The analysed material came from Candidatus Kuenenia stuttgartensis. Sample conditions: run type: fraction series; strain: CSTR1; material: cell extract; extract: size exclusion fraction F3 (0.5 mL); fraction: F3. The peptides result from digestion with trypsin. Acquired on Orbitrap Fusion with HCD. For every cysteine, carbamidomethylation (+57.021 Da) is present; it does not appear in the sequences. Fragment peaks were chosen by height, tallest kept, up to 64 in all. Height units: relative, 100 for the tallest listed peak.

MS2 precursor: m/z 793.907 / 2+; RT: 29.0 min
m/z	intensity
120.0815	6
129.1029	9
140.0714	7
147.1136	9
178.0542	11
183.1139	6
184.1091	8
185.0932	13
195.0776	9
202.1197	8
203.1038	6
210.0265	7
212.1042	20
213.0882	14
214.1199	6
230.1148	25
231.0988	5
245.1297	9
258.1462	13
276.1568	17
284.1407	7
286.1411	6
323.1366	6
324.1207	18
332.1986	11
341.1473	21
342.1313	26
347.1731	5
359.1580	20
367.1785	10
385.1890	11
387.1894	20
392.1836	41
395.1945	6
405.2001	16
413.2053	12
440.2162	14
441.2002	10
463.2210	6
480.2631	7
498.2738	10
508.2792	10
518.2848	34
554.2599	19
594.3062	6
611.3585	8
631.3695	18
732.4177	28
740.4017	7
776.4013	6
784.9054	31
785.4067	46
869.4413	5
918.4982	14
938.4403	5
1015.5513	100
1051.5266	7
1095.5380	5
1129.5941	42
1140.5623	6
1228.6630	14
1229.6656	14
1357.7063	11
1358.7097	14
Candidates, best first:
  QTEVNPWTIIEEK (secure)
Elemental formula: C71H111N17O24; Theoretical neutral mass: 1585.7988 Da; Observed mass: 1585.799 Da; Residues whose order the peaks leave open: Q1-T2
Annotated peaks:
y1-H2O 129.10
y1 147.11
a2 202.12
int. TE-CO 203.10
b2-H2O 212.10
b2-NH3 213.09
int. VN 214.12
b2 230.11
int. TE 231.10
y2-H2O 258.15
y2 276.16
int. PW 284.14
b3-H2O 341.15
b3-NH3 342.13
b3 359.16
int. PWT-H2O 367.18
int. PWT 385.19
y3-H2O 387.19
y3 405.20
b4-H2O 440.22
b4-NH3 441.20
int. PWTI 498.27
y8(2+) 508.28
y4 518.28
b5-H2O 554.26
int. PWTII 611.36
y5 631.37
y6 732.42
int. PWTIIE 740.40
parent-H2O(2+) 784.91
parent-H2O(2+) iso1 785.41
y7 918.50
b8-H2O 938.44
y8 1015.55
b9-H2O 1051.53
y9 1129.59
y10 1228.66
y10 iso1 1229.67
y11 1357.71
y11 iso1 1358.71